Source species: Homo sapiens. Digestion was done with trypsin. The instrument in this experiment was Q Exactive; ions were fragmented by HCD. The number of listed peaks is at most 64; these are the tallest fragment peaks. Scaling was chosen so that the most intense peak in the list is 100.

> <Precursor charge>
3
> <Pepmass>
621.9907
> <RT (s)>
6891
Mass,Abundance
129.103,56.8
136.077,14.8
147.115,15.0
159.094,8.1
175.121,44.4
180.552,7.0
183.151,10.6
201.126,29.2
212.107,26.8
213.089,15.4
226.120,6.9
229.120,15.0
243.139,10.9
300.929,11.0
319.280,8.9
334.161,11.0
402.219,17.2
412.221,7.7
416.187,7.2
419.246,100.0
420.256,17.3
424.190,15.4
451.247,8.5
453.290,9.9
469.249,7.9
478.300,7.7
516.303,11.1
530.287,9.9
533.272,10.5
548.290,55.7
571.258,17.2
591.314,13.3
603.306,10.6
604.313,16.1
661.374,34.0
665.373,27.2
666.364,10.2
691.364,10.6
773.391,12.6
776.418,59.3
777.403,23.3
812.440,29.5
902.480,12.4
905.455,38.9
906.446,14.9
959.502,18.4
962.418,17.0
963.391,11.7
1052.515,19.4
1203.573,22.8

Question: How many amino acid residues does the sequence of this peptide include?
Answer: The peptide has 15 residues.

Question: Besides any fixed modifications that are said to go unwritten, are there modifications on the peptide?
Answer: No.

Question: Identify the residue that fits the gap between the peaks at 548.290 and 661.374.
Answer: With a residue mass of 113.084, leucine or isoleucine (L/I) matches the gap of 113.084.

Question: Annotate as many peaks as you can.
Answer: 419.246 [y3], 548.290 [y4], 175.121 [y1], 905.455 [y7], 661.374 [y5], 812.440 [b7], 665.373 [b6], 1203.573 [b10], 1052.515 [y8], 959.502 [b8], 571.258 [int. PNPDF], 402.219 [y3-NH3], 424.190 [int. FFE], 530.287 [y4-H2O], 453.290 [b4]

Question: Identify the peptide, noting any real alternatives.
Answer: KIPNPDFFEDLEPFR - 99%

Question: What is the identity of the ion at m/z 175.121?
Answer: The peak at m/z 175.121 is assigned to y1, which represents the last residue (R), charge 1+.